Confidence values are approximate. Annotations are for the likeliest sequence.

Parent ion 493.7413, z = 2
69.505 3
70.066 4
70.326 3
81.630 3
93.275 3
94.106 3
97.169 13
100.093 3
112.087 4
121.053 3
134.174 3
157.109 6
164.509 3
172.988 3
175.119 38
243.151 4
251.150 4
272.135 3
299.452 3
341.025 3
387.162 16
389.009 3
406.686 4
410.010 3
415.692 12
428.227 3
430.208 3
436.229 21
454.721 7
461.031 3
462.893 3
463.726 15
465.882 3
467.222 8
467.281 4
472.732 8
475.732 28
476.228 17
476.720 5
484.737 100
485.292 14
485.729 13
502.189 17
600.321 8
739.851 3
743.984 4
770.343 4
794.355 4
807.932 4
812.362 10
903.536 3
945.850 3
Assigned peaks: 175.12 [y1 +R], 485.29 [y4 +GPR], 243.15 [y4++], 600.32 [y5 +D], 436.23 [y7++ +RD], 272.14 [b2 +DR], 387.16 [b3 +D], 502.19 [b4 +D], 812.36 [b7 +GPR], 406.69 [b7++], 157.11 [y1-H2O], 467.28 [y4-H2O], 794.36 [b7-H2O], 484.74 [p-H2O++], 70.07 [imm P], 112.09 [imm R-NH3]
Candidate sequences:
1. DRDDGPRR: fairly high
PTMs: none
Elemental formula: C37H63N17O15
Calculated monoisotopic mass: 985.4690 Da
Backbone bonds with an ion: 5 of 7
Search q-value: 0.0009
Protein match: Eukaryotic translation initiation factor 3 subunit A (eIF3a, Q9VN25)
Residues the ladder does not order: G5-R7

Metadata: Sample from Drosophila melanogaster. The digestion used trypsin. Note that the data were acquired on Q Exactive Plus with HCD fragmentation.